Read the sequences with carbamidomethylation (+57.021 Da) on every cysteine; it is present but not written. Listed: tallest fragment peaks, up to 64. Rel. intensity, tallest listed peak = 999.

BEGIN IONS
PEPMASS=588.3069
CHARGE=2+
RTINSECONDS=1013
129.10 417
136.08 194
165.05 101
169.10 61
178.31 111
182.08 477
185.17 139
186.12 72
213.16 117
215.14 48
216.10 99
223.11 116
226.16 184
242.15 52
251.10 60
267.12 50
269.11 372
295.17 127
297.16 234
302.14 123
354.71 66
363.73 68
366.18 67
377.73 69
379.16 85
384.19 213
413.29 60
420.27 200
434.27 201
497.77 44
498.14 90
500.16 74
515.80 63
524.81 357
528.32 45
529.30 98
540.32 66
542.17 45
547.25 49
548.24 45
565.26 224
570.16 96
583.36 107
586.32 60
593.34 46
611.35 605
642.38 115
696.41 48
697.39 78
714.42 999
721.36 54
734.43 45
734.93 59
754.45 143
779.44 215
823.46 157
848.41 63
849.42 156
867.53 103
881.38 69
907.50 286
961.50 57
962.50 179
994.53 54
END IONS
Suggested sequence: KVSGPAAPAQSY
Reliability: almost certain
Other contenders: nothing close
Modifications: none; Molecular formula: C52H82N14O17; Intensity explained: 38%; Bond coverage: 6 of 11; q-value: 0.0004; Taxon: Homo sapiens; Neutral mass: 1174.599 Da; Order not shown by the fragments: K1-A6
Peak annotations: 182.08 = y1; 269.11 = y2; 565.26 = y5; 540.32 = b6; 611.35 = b7; 354.71 = b8^2+; 779.44 = b9; 907.50 = b10; 994.53 = b11; 497.77 = b11^2+; 251.10 = y2-H2O; 379.16 = y3-H2O; 547.25 = y5-H2O; 548.24 = y5-NH3; 593.34 = b7-H2O; 583.36 = a7; 297.16 = int. PAQ; 384.19 = int. PAQS; 136.08 = imm. Y

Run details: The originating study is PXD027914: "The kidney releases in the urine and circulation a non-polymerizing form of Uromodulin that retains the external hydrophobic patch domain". The sample was obtained from Homo sapiens. The peptides result from digestion with chymotrypsin. Fragmentation mode: HCD.